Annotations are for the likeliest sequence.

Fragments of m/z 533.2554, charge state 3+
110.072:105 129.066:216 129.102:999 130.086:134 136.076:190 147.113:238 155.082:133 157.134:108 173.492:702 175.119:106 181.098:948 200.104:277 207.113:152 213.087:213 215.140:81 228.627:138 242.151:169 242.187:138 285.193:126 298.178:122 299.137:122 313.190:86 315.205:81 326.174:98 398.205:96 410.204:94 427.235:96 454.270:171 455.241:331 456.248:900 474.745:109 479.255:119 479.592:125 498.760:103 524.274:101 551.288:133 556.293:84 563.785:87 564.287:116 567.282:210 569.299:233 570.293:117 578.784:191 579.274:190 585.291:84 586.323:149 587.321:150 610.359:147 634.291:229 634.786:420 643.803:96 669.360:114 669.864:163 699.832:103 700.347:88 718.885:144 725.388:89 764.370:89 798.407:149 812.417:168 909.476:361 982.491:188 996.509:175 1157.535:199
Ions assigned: 147.113 [y1]; 610.359 [y5]; 725.388 [y6]; 812.417 [y7]; 909.476 [y8]; 455.241 [y8++]; 996.509 [y9]; 498.760 [y9++]; 1157.535 [y10]; 579.274 [y10++]; 699.832 [y12++]; 129.066 [b2]; 200.104 [b3]; 313.190 [b4]; 129.102 [y1-H2O]; 130.086 [y1-NH3]; 398.205 [y7-NH3++]; 634.291 [y11-H2O++]; 634.786 [y11-NH3++]; 285.193 [a4]; 242.151 [GAL internal]; 136.076 [Imm-Y]
Matches:
1. AGALQC[Carboxymethyl]SPSDAYTKK (confidence 99%)
Formula: C67H108N18O25S
Calculated mass: 1596.7454 Da
Matched intensity: 40%
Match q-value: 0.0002
Protein: Talin-1 (TLN1, Q9Y490)
Protein positions: 1934-1948
Protein's organism: Homo sapiens
Precursor neutral mass: 1596.744 Da
Order not fixed by the main ion series: A1-G2, A11-K14

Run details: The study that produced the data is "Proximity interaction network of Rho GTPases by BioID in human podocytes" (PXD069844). Sample source (organism): Homo sapiens. Recorded for this sample: material: immortalized podocytes, streptavidin pulldown; treatment: BioID bait Rac1; genotype: wild type. The proteins were cleaved with trypsin. Acquired on Orbitrap Fusion.